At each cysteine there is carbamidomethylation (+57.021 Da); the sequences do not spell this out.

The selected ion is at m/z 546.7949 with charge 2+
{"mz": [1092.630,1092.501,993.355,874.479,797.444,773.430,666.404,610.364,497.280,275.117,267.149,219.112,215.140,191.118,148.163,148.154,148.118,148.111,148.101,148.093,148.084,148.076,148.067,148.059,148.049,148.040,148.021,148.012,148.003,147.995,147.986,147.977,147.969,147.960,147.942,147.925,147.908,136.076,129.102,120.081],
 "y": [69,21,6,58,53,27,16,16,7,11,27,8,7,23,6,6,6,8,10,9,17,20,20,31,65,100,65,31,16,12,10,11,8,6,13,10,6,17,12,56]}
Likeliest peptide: AFTYINLDK(+8) - 0.99
Modifications: a heavy SILAC label on K9
Molecular formula: C45[13C]6H77N9[15N]2O15
Error: +0.9 ppm
Matched intensity: 23%
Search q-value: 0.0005
Measured neutral mass: 1091.575 Da
Order taken from the database: A1-F2, N6-K9
Peak identities: 120.081 = immonium F | 136.076 = immonium Y | 191.118 = a2 | 219.112 = b2 | 497.280 = y4 | 610.364 = y5 | 773.430 = y6 | 874.479 = y7

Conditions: Species sampled: Homo sapiens. Jurkat-PD-1-OST cells mixed with SILAC heavy (Lys8/Arg10) Raji cells plus SEE, lysed in n-dodecyl-β-maltoside, Strep-Tactin affinity purification, trypsin digestion; Orbitrap Fusion Lumos HCD data-dependent acquisition. Digestion was done with trypsin. Mass spectrometer used: Orbitrap Fusion Lumos. Fragment peaks have been charge-reduced to 1+ wherever their charge could be determined.